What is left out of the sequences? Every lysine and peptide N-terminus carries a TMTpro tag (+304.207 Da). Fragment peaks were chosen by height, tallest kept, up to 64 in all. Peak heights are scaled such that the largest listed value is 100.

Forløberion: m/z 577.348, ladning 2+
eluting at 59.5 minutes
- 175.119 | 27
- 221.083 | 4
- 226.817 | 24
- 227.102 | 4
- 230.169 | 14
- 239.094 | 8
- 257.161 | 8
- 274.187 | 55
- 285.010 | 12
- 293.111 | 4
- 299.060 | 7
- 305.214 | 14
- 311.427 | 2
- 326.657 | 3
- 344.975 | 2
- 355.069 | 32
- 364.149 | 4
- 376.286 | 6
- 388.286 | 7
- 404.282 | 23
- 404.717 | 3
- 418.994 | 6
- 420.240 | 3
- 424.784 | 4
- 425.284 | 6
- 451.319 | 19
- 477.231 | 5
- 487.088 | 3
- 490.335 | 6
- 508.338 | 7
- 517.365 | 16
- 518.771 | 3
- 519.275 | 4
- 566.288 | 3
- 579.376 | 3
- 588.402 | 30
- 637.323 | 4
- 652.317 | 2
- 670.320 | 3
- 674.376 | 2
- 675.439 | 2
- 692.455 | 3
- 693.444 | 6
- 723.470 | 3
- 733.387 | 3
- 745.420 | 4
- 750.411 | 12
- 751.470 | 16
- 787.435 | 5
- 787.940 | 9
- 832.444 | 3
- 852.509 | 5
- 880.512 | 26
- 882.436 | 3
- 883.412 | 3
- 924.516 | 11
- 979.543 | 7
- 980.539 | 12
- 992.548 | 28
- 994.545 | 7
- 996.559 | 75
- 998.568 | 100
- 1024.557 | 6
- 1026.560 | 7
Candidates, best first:
1. VLAYEVR | 50%
2. VIAYEVR | 50%
The sequence fits with Ile and with Leu.
Precursor neutral mass: 1152.681 Da
Assigned peaks under the best match:
| m/z | ion |
|---|---|
| 175.119 | y1 |
| 274.187 | y2 |
| 566.288 | y4 |
| 637.323 | y5 |
| 750.411 | y6 |
| 404.282 | b1 |
| 517.365 | b2 |
| 588.402 | b3 |
| 751.470 | b4 |
| 880.512 | b5 |
| 257.161 | y2-NH3 |
| 733.387 | y6-NH3 |
| 376.286 | a1 |
| 723.470 | a4 |
| 852.509 | a5 |
| 364.149 | int(AYE) |
| 477.231 | int(LAYE) |
| 305.214 | whole tag |

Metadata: The sample was digested using trypsin. The experiment used Orbitrap Fusion Lumos as its mass spectrometer.